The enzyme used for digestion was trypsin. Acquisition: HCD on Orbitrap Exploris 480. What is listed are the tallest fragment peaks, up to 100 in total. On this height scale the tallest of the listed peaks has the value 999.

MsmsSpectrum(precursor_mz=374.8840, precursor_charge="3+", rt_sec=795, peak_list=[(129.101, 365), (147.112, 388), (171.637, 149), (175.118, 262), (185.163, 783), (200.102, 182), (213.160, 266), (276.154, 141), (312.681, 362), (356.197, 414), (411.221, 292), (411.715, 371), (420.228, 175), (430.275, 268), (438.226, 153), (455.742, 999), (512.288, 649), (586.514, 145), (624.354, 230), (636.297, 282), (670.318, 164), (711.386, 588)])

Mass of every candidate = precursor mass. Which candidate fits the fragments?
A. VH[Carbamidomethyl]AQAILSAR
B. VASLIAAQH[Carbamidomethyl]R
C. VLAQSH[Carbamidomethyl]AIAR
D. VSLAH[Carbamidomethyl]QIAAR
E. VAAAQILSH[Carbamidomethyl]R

C, namely VLAQSH[Carbamidomethyl]AIAR. The number of matched b and y ions is 2 for A, 2 for B, 10 for C, 3 for D and 2 for E.

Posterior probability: 0.90
Assigned peaks:
455.742: y8^2
185.163: a2
512.288: y9^2
711.386: y6
356.197: y6^2
411.715: y7-17^2
312.681: y5^2
411.221: y7-18^2
430.275: y4
213.160: b2
175.118: y1
624.354: y5
200.102: internal-AQ
420.228: y7^2